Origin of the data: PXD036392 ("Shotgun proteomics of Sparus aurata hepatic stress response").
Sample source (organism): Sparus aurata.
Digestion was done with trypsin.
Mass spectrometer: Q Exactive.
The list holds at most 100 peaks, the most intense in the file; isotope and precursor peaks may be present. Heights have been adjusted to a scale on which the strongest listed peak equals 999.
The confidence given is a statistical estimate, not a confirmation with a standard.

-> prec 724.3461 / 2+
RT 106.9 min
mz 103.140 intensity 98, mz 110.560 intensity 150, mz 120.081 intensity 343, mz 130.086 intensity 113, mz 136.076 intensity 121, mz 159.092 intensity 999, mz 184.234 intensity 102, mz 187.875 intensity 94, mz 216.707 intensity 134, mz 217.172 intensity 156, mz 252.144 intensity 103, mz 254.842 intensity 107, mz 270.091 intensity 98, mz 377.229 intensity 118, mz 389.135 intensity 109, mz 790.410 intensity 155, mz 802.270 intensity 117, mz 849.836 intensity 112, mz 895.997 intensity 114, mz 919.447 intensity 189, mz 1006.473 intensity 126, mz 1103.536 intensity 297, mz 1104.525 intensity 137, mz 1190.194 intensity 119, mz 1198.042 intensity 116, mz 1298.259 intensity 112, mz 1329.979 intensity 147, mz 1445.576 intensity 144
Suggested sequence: ASWPSEWLQDTK
Certainty: 90%
Modified residues: none
Theoretical neutral mass: 1446.6779 Da
Precursor error: -0.2 ppm
Matched intensity: 40%
Bonds covered: 4 of 11
Protein match: Glutathione S-transferase rho (LOC115578778, A0A671U4W1)
Taxon: Sparus aurata
Neutral mass: 1446.678 Da
Stretches of unproven order: A1-W3, W7-K12
Fragment annotation: 130.086 = y1-NH3; 159.092 = immonium W; 790.410 = y6; 919.447 = y7; 1006.473 = y8; 1103.536 = y9